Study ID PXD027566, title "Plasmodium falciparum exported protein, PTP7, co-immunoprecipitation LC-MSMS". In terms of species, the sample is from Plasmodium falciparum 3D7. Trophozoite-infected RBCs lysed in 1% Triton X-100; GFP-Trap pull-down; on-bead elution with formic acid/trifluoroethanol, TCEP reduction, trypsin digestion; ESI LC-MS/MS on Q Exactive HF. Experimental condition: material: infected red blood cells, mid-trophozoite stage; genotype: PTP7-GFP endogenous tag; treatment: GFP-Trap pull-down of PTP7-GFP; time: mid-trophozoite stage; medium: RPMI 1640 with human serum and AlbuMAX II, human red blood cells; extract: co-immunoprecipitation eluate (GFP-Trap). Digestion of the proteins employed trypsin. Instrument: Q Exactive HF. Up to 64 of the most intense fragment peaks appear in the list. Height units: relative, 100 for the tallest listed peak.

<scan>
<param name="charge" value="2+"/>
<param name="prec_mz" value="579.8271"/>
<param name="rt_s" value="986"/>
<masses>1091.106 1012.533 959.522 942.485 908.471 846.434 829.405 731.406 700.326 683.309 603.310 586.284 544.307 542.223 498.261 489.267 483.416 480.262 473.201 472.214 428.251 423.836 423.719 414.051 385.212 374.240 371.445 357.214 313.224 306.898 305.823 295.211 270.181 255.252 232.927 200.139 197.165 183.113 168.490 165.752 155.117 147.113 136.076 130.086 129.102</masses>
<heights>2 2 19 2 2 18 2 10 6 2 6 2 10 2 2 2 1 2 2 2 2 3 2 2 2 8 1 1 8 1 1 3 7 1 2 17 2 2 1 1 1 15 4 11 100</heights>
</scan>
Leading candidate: AKLDKNDNLK
Est. probability: 99%
Modified residues: none; Monoisotopic mass: 1157.6404 Da; Share of listed intensity explained: 85%; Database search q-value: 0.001; Protein match: Isocitrate dehydrogenase [NADP] (PF3D7_1345700, Q8I6T2); Species: Plasmodium falciparum
Fragment assignments:
- 129.102: y1-H2O+
- 959.522: y8+
- 846.434: y7+
- 200.139: b2+
- 147.113: y1+
- 130.086: y1-NH3+
- 544.307: y9++
- 731.406: y6+
- 374.240: y3+
- 313.224: b3+
- 603.310: y5+
- 295.211: b3-H2O+
- 829.405: y7-NH3+
- 489.267: y4+
- 183.113: b2-NH3+
- 942.485: y8-NH3+
- 473.201: internal DKND
- 586.284: y5-NH3+
- 428.251: b4+
- 480.262: y8++
- 1012.533: b9+
- 423.719: y7++
- 472.214: internal KNDN
- 498.261: b9-NH3++
- 357.214: y3-NH3+